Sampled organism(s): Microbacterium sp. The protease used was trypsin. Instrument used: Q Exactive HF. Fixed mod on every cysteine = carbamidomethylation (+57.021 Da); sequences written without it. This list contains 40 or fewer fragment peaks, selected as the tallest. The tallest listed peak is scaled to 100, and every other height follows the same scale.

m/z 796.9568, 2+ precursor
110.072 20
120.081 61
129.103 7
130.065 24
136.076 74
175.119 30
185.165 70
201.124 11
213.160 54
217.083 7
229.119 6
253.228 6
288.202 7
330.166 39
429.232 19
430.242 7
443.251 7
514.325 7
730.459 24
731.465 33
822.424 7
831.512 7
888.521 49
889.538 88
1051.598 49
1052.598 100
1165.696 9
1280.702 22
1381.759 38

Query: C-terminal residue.
That is arginine (R).

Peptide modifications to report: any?
Nope.

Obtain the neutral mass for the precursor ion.
Neutral mass = 2 × (m/z − 1.00728) = 1591.899 Da.

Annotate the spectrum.
y1 at 175.119, y2 at 288.202, y6 at 730.459, y7 at 831.512, y8 at 888.521, y9 at 1051.598, b2 at 213.160, b4 at 429.232, a2 at 185.165, internal-DL-CO at 201.124, internal-TD at 217.083, internal-DL at 229.119, internal-LTD at 330.166, internal-LTDL at 443.251, immonium F at 120.081, immonium Y at 136.076

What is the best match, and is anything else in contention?
  VLTDLYGTPVFVLR (prob. 99%)

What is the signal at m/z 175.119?
The signal at m/z 175.119 corresponds to y1, namely the last residue (R), charge 1+.